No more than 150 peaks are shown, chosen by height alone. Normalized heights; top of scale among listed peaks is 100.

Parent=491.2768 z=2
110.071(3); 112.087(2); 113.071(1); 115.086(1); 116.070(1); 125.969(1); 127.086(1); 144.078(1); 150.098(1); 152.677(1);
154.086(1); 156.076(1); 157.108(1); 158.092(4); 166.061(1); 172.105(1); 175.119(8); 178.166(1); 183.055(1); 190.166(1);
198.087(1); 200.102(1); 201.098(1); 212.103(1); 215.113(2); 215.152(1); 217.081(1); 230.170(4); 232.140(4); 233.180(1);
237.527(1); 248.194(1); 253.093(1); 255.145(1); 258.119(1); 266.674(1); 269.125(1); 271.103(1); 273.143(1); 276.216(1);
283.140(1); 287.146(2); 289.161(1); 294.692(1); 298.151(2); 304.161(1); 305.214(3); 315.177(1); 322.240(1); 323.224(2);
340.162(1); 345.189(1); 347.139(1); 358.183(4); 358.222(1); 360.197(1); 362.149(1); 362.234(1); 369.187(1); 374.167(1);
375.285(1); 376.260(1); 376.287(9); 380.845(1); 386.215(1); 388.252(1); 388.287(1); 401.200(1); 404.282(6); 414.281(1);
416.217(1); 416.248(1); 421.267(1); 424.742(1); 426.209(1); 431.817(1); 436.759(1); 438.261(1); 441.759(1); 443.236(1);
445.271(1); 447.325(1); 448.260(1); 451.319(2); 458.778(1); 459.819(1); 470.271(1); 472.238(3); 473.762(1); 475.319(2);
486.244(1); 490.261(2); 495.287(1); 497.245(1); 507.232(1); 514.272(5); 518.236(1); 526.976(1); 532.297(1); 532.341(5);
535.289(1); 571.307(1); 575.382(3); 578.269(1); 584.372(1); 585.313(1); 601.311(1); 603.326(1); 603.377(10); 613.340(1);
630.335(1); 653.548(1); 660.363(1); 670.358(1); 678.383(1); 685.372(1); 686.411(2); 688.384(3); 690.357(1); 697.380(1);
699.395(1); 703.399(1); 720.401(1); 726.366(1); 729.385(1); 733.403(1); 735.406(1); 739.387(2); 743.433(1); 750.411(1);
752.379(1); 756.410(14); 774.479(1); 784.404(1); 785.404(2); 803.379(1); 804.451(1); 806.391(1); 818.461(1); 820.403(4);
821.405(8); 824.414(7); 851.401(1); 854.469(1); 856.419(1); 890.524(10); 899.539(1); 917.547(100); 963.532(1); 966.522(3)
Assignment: [TMTpro]-VAGAM[Oxidation]GR
Confidence: firm, 99%
Alternatives: n/a
Molecular formula: C34[13C]7H73N11[15N]2O12S | Species: Mus musculus | Measured neutral mass: 980.539 Da
Ions assigned: 112.087 imm. R-17; 157.108 y1-18; 158.092 y1-17; 175.119 y1; 200.102 internal AGA; 215.113 y2-17; 232.140 y2; 305.214 whole tag; 315.177 y3-64; 347.139 internal AGAM[Oxidation]; 362.149 y3-17; 376.287 a1; 386.215 y4-64; 404.282 b1; 443.236 y5-64; 447.325 a2; 475.319 b2; 507.232 y5; 514.272 y6-64; 532.341 b3; 575.382 a4; 578.269 y6; 603.377 b4; 686.411 b5-64; 743.433 b6-64; 750.411 b5

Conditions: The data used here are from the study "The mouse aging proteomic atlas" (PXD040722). Sample from Mus musculus. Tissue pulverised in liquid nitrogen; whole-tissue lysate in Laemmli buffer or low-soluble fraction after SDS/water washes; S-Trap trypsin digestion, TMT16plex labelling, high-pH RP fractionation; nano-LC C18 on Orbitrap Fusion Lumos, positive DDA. The sample: strain: C57BL/6J; genotype: wild type; mixed in run: ages 6, 15, 24 and 30 months. Proteins were cut into peptides with trypsin. Note that the instrument was Orbitrap Fusion Lumos.